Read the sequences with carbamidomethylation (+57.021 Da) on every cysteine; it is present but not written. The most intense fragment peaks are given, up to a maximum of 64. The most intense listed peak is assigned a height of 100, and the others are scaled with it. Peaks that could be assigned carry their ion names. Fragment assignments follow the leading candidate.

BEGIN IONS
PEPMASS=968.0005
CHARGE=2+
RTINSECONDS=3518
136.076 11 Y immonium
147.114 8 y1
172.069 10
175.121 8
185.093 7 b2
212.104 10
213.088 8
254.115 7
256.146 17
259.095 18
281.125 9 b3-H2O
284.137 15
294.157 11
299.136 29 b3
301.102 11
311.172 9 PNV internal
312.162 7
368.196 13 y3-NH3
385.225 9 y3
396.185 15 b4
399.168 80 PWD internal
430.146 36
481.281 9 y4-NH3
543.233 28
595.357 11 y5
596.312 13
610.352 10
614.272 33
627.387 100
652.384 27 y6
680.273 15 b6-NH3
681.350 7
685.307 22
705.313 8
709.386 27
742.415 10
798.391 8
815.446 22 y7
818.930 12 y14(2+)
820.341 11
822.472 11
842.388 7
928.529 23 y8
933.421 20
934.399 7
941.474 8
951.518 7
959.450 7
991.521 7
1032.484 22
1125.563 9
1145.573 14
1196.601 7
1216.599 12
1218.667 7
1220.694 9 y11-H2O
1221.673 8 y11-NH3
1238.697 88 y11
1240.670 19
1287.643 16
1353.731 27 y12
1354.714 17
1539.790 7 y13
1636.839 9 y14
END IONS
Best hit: (fo)-VGNPWDPNVLYGPLHTK [85%]; alternatively other [15%]
Calculated monoisotopic mass: 1933.9686 Da; Error: +9.2 ppm; Backbone bonds with an ion: 11 of 16; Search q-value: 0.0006; Taxon: Homo sapiens; Order taken from the database: V1-G2, P7-V9, P13-L14, H15-T16

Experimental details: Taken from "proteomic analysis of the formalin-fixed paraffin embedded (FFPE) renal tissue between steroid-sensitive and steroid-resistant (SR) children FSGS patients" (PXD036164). Sampled organism(s): Homo sapiens. The sample: material: kidney biopsy, formalin-fixed paraffin-embedded; clinical group: focal segmental glomerulosclerosis (children). Enzyme used for proteolysis: trypsin. MS/MS on Q Exactive HF, fragmentation by HCD.